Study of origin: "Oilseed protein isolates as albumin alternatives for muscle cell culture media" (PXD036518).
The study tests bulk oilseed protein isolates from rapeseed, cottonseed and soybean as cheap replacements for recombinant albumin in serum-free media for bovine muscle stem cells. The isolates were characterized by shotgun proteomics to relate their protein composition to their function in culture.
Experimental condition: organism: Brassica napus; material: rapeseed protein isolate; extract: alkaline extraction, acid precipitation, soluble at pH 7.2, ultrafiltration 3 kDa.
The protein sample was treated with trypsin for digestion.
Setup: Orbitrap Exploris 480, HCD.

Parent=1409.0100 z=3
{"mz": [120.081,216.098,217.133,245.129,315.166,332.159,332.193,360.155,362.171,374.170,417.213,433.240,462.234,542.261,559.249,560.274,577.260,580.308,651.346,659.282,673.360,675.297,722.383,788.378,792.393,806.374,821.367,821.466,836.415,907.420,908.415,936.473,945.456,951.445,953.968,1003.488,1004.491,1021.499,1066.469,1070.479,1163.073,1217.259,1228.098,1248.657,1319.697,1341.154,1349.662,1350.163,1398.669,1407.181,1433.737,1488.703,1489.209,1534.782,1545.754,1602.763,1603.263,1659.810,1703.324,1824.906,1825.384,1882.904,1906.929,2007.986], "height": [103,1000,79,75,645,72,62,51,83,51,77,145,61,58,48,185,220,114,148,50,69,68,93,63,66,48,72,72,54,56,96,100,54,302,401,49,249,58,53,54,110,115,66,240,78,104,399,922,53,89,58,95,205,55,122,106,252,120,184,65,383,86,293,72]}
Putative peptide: TNVFDPFSLDLYDPFEGFLTPSGMTNAPSKDVAAFTNAK [firm, 99%]
Monoisotopic mass: 4224.0038 Da
Matched intensity: 77%
Bond coverage: 22 of 38
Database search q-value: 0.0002
Protein match: (rape) hypothetical protein (DARMORV10_A06P20970.1, A0A816SWR0)
Species: Brassica napus
Observed mass: 4224.008 Da
Residues the ladder does not order: T1-N2, P6-S8, D10-L11, P14-E16, G17-L19, P21-M24, P28-K30, D31-V32, N37-K39
Annotated peaks:
F immonium: 120.081
b2: 216.098
internal PF-CO: 217.133
internal PF: 245.129
b3: 315.166
internal PFS: 332.159
y3: 332.193
internal FDP: 360.155
internal VFD: 362.171
internal PFE: 374.170
y4: 433.240
b4: 462.234
b5-H2O: 559.249
internal PFSLD: 560.274
b5: 577.260
y5: 580.308
y6: 651.346
internal PFSLDL: 673.360
y7: 722.383
b8: 908.415
y9: 936.473
y19-NH3^2+: 945.456
y19^2+: 953.968
b9-H2O: 1003.488
y20^2+: 1004.491
b9: 1021.499
y23^2+: 1163.073
y12: 1248.657
y13: 1319.697
y26-NH3^2+: 1341.154
y26^2+: 1349.662
y26^2+ iso1: 1350.163
y27-NH3^2+: 1398.669
y27^2+: 1407.181
y14: 1433.737
y28^2+: 1488.703
y28^2+ iso1: 1489.209
y15: 1534.782
y30^2+: 1602.763
y30^2+ iso1: 1603.263
y19: 1906.929
y20: 2007.986